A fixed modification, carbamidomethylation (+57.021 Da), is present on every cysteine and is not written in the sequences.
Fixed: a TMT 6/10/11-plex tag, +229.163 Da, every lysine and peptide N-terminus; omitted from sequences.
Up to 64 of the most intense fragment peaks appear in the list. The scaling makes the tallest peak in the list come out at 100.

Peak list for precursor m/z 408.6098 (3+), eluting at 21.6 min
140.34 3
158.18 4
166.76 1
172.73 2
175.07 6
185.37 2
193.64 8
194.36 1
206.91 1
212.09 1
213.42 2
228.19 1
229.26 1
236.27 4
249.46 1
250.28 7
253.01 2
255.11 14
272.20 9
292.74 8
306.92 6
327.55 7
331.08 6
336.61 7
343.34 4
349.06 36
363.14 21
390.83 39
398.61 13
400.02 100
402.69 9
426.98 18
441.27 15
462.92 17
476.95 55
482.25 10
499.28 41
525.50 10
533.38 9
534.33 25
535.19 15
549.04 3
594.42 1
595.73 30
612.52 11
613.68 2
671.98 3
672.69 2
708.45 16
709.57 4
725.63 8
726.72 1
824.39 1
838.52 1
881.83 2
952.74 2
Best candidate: RLLLVGAPR 0.99
Modifications: only the fixed ones
Calculated monoisotopic mass: 1222.8077 Da
Backbone bonds with an ion: 5 of 8
Neutral mass: 1222.808 Da
Order not fixed by the main ion series: L2-V5
Fragment assignments: 158.18 [y1-NH3], 175.07 [y1], 193.64 [b1^2], 255.11 [y2-NH3], 272.20 [y2], 343.34 [y3], 363.14 [y7^2 or b4^2], 400.02 [y4], 402.69 [p-H2O^3], 441.27 [b6^2], 476.95 [b7^2], 482.25 [b2-NH3 or y5-NH3], 499.28 [y5 or b2], 525.50 [b8^2], 612.52 [b3 or y6], 708.45 [y7-NH3 or b4-NH3], 725.63 [b4 or y7], 881.83 [b6], 952.74 [b7]

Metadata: Organism(s): Homo sapiens. Sample details: strain: ALL-5 primary acute lymphoblastic leukemia cells; material: cells (G1 phase, elutriated); health: acute lymphoblastic leukemia; medium: Iscove's Modified Dulbecco's Medium with supplements; extract: phosphopeptide enriched (TiO2 and Fe-NTA). Digestion protease: trypsin. The mass spectrometer used for acquisition was Orbitrap Fusion Lumos. Fragment tolerance: 0.5 m/z.